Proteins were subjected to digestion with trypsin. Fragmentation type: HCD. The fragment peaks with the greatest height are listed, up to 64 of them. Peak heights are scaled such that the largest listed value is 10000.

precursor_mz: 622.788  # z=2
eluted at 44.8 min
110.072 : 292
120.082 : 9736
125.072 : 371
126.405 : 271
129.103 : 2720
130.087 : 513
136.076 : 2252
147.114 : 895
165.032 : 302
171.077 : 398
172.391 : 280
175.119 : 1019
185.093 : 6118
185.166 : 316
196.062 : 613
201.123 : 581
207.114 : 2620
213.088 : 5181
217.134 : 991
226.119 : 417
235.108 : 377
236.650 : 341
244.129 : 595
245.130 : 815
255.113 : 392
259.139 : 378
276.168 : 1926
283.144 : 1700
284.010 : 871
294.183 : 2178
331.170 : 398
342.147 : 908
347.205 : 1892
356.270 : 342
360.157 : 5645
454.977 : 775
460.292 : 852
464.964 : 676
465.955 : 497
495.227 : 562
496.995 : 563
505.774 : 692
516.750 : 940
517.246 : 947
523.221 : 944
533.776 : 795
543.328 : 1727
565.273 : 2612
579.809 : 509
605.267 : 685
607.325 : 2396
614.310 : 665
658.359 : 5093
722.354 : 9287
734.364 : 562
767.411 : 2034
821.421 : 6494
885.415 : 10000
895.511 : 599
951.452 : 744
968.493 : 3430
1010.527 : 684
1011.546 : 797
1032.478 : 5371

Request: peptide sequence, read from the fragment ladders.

For the precursor at m/z 622.788 in charge state 2+, the neutral mass is 1243.561 Da.

y series read C-terminus first; origin at water plus a proton (19.018):
y1 175.119: +156.101 = R
y2 276.168: +101.049 = T
y3 347.205: +71.037 = A
y4 460.292: +113.087 = L/I
y5 607.325: +147.033 = M(+15.99)
y6 722.354: +115.029 = D
y7 885.415: +163.061 = Y
y8 1032.478: +147.063 = F
Taking the last y ion from MH+ leaves 212.09 = perhaps D + P (order unknown)

b-ion series, N-terminus onward, starting at 1.007 (a proton):
b2 213.088: +212.081 = perhaps D + P (order unknown)
b3 360.157: +147.069 = F
b4 523.221: +163.064 = Y

Partial sequence: (212.081 Da)FYDM(ox)LATR. Leu and Ile weigh the same, so both are written L.

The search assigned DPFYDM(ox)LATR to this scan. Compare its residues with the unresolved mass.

DP accounts for the 212.081 gap (calc. 212.080).
Total: 1243.554 Da calculated, 1243.561 Da from the precursor.

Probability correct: 99%
Matched peaks: 120.082 (Imm-F) | 136.076 (Imm-Y) | 175.119 (y1) | 185.093 (a2) | 213.088 (b2) | 217.134 (internal-PF-CO) | 245.130 (internal-PF) | 259.139 (y2-NH3) | 276.168 (y2) | 342.147 (b3-H2O) | 347.205 (y3) | 360.157 (b3) | 460.292 (y4) | 495.227 (a4) | 516.750 (y8++) | 523.221 (b4) | 543.328 (y5-CH4SO) | 565.273 (y9++) | 607.325 (y5) | 658.359 (y6-CH4SO) | 722.354 (y6) | 821.421 (y7-CH4SO) | 885.415 (y7) | 968.493 (y8-CH4SO) | 1032.478 (y8)